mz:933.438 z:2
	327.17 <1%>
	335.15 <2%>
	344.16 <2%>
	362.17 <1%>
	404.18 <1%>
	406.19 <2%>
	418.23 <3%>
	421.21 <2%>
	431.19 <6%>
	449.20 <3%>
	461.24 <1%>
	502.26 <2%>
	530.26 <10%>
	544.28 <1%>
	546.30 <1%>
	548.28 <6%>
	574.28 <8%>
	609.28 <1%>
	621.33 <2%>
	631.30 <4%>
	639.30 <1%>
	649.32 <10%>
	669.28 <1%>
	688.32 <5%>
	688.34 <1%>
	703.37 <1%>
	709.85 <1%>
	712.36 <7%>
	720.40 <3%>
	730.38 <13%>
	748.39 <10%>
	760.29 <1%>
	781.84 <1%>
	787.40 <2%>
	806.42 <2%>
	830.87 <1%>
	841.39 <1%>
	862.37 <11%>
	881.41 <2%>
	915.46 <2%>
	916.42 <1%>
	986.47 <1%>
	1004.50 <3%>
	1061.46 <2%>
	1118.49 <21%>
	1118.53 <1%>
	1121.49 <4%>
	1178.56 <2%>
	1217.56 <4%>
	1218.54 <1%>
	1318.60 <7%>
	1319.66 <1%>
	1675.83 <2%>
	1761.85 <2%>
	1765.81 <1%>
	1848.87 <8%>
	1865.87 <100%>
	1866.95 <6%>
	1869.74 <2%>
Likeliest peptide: SPYTVTVGQAC(+71.04)NPAAC(+57.02)R (prob. 0.75)
Measured neutral mass: 1864.861 Da
Peak labels:
m/z 335.15: y(2)
m/z 406.19: y(3)
m/z 574.28: y(5)
m/z 688.32: y(6)
m/z 862.37: y(7)
m/z 1061.46: y(9)
m/z 1118.49: y(10)
m/z 1217.56: y(11)
m/z 609.28: y(11)(2+)
m/z 1318.60: y(12)
m/z 841.39: y(15)(2+)
m/z 449.20: b(4)
m/z 548.28: b(5)
m/z 649.32: b(6)
m/z 748.39: b(7)
m/z 1004.50: b(10)
m/z 1178.56: b(11)
m/z 881.41: y(16)-NH3(2+)
m/z 431.19: b(4)-H2O
m/z 530.26: b(5)-H2O
m/z 631.30: b(6)-H2O
m/z 730.38: b(7)-H2O
m/z 787.40: b(8)-H2O
m/z 915.46: b(9)-H2O
m/z 421.21: a(4)
m/z 621.33: a(6)
m/z 720.40: a(7)
m/z 1865.87: p
m/z 344.16: PYT-H2O internal
m/z 362.17: PYT internal
m/z 461.24: PYTV internal

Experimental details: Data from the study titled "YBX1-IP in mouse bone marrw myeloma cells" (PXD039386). Taxon: Mus musculus. Recorded for this sample: material: bone marrow myeloma cells; treatment: immunoprecipitation with anti-YBX1 antibody; extract: YBX1 immunoprecipitate, in-gel trypsin digest. Protease for the digest: trypsin. How were the spectra acquired? On Q Exactive HF, using CID.